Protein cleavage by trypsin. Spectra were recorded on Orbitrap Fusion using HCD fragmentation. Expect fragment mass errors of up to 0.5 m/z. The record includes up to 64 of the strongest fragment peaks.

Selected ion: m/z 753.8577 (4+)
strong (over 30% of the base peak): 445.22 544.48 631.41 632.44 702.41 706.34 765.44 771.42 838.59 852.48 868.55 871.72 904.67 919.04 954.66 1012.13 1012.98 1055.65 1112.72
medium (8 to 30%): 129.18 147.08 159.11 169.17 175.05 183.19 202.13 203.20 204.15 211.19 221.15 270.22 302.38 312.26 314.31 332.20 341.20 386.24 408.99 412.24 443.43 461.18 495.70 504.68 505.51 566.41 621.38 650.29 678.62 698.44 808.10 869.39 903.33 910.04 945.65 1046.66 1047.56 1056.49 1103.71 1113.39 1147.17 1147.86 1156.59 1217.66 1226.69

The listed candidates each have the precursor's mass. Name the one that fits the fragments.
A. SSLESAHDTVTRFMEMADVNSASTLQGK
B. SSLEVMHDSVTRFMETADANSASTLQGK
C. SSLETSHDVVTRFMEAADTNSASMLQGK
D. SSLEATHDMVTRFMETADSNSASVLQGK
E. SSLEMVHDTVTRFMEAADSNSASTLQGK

Candidate D: SSLEATHDMVTRFMETADSNSASVLQGK.

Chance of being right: 99%
Peak labels:
129.18: y1-H2O
147.08: y1
175.05: b2
204.15: y2
270.22: b3-H2O
332.20: y3
445.22: y4
544.48: y5
631.41: y6
632.44: y6 M+1
702.41: y7
771.42: y8-H2O or b21+++
868.55: b15++
910.04: b16-H2O++
919.04: b16++
945.65: b17-H2O++
954.66: b17++
1012.13: b18++
1046.66: b19-H2O++
1055.65: b19++
1103.71: b20-H2O++
1112.72: b20++
1147.17: b21-H2O++